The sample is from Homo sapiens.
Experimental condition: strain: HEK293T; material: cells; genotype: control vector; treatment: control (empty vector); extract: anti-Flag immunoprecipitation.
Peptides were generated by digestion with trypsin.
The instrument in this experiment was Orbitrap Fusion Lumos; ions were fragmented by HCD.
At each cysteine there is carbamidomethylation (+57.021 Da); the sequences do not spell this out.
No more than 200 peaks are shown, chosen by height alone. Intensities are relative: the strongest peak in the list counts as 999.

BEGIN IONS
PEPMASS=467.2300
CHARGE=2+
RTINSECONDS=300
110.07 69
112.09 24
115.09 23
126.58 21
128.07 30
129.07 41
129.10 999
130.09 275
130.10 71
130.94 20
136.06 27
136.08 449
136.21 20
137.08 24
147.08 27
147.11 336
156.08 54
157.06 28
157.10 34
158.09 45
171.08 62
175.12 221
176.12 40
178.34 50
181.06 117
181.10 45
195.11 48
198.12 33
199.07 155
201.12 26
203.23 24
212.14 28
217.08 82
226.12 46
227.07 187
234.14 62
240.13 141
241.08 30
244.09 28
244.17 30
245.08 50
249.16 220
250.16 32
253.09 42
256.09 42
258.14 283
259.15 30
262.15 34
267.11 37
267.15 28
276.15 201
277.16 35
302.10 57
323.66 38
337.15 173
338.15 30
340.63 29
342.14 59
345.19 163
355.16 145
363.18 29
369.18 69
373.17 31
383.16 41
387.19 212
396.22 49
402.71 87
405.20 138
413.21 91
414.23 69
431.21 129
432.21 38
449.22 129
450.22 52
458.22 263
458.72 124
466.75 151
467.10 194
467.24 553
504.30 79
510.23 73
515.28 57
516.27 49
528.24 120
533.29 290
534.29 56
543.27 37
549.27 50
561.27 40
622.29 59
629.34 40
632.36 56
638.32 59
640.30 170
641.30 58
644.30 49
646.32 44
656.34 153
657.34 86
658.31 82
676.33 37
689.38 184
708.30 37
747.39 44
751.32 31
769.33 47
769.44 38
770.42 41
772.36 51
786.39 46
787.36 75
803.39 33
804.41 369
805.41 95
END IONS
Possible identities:
1. EDGVKEEK (0.99)
PTMs: none
Precursor mass error: +0.4 ppm
Matched intensity: 46%
Bond coverage: 7 of 7
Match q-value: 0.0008
Source protein: Zinc finger CCCH domain-containing protein 18 (ZC3H18, Q86VM9)
Neutral mass: 932.445 Da
Interpreted peaks: 129.10 y1-H2O+ | 130.09 y1-NH3+ | 130.10 y1-H2O+ M+1 | 147.11 y1+ | 157.10 int GV | 217.08 a2+ | 227.07 b2-H2O+ | 245.08 b2+ | 258.14 y2-H2O+ | 259.15 y2-H2O+ M+1 | 267.15 y4++ | 276.15 y2+ | 277.16 y2+ M+1 | 302.10 b3+ | 345.19 y6++ | 383.16 b4-H2O+ | 387.19 y3-H2O+ | 402.71 y7++ | 405.20 y3+ | 458.22 parent-H2O++ | 458.72 parent-H2O++ M+1 | 515.28 y4-H2O+ | 516.27 y4-NH3+ | 533.29 y4+ | 534.29 y4+ M+1 | 632.36 y5+ | 640.30 b6-H2O+ | 641.30 b6-H2O+ M+1 | 689.38 y6+ | 786.39 y7-H2O+ | 804.41 y7+ | 805.41 y7+ M+1